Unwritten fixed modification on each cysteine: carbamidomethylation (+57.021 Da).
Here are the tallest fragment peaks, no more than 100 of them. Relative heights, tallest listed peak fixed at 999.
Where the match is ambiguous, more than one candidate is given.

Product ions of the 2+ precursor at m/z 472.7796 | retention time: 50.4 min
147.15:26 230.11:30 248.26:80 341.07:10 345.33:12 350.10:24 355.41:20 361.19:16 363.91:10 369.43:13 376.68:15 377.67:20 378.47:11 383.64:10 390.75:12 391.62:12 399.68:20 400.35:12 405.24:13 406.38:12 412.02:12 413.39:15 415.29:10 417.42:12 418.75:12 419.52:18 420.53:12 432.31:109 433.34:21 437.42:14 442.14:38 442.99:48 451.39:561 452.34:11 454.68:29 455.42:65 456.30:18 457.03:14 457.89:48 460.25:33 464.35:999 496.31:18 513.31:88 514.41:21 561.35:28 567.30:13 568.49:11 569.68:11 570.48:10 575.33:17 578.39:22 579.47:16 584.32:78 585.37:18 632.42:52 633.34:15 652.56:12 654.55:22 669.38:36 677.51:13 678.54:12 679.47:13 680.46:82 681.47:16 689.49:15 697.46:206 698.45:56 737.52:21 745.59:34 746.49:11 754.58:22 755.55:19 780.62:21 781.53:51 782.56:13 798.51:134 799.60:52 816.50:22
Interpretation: (+43.01)-RLAEALTK
Confidence in the match: very likely
Mods: carbamylation on the N-terminus; Elemental formula: C40H73N13O13; Calculated mass: 943.5451 Da; Mass error: -0.5 ppm; Bonds covered: 7 of 7; Protein: Serine hydroxymethyltransferase (glyA, P39148); Organism: Bacillus subtilis; Neutral mass: 943.545 Da; Residues whose order the peaks leave open: none
Peak labels: 147.15 is y1 | 230.11 is y2-H2O | 248.26 is y2 | 432.31 is y4 | 433.34 is y4 isotope | 513.31 is b4 | 514.41 is b4 isotope | 561.35 is y5 | 584.32 is b5 | 585.37 is b5 isotope | 632.42 is y6 | 633.34 is y6 isotope | 680.46 is b6-NH3 | 681.47 is b6-NH3 isotope | 697.46 is b6 | 698.45 is b6 isotope | 745.59 is y7 | 746.49 is y7 isotope | 780.62 is b7-H2O | 781.53 is b7-NH3 | 782.56 is b7-NH3 isotope | 798.51 is b7 | 799.60 is b7 isotope

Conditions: The sample derives from Bacillus subtilis subsp. subtilis str. 168. Sample conditions: strain: 168 trp+; material: cells; extract: Lys-C digest; method: LTQ Orbitrap Elite, CID. Fragmentation = CID. Fragment m/z values are accurate only to about 0.5.